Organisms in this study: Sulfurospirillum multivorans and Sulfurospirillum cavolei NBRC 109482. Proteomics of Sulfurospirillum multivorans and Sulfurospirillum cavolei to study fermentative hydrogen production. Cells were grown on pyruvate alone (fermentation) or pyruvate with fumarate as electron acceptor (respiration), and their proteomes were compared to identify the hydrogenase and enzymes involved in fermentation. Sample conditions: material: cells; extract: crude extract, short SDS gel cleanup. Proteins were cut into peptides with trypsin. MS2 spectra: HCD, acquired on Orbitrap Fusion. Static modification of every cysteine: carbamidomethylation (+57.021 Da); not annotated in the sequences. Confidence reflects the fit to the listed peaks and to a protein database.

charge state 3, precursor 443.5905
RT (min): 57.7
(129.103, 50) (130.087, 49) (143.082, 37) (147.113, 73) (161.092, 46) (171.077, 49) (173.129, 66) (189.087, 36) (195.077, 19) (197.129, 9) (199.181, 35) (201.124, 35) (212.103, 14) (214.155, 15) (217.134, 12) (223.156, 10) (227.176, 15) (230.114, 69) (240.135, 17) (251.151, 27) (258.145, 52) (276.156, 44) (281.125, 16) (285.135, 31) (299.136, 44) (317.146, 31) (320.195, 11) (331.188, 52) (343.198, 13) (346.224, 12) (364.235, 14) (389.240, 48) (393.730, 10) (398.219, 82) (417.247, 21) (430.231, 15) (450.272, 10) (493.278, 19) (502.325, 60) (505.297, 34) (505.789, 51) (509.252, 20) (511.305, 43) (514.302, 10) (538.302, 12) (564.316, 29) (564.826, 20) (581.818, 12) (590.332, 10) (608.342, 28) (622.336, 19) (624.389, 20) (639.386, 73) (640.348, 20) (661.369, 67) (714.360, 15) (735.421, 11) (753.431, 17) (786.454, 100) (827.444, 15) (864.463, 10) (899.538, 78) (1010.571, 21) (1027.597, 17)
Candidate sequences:
- ISTQLFHLLEK, firm
Chemical formula: C62H101N15O17
Calculated monoisotopic mass: 1327.7500 Da
Error: -0.2 ppm
Cleavages seen: 10 of 10
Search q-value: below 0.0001
From protein: Phosphoribosylaminoimidazole-succinocarboxamide synthase (purC, A0AA86AMZ5)
Identified fragments: 147.113 = y1, 276.156 = y2, 389.240 = y3, 502.325 = y4, 639.386 = y5, 320.195 = y5^2, 786.454 = y6, 393.730 = y6^2, 899.538 = y7, 450.272 = y7^2, 1027.597 = y8, 514.302 = y8^2, 564.826 = y9^2, 608.342 = y10^2, 201.124 = b2, 430.231 = b4, 827.444 = b7, 129.103 = y1-H2O, 130.087 = y1-NH3, 258.145 = y2-H2O, 1010.571 = y8-NH3, 505.297 = y8-H2O^2, 505.789 = y8-NH3^2, 173.129 = a2, 161.092 = int(ST-CO), 171.077 = int(ST-H2O), 189.087 = int(ST), 199.181 = int(LL-CO), 212.103 = int(TQ-H2O), 223.156 = int(HL-CO), 227.176 = int(LL), 230.114 = int(TQ), 251.151 = int(HL), 285.135 = int(FH), 299.136 = int(STQ-H2O), 317.146 = int(STQ), 343.198 = int(TQL), 364.235 = int(HLL), 398.219 = int(LFH), 493.278 = int(HLLE), 511.305 = int(LFHL)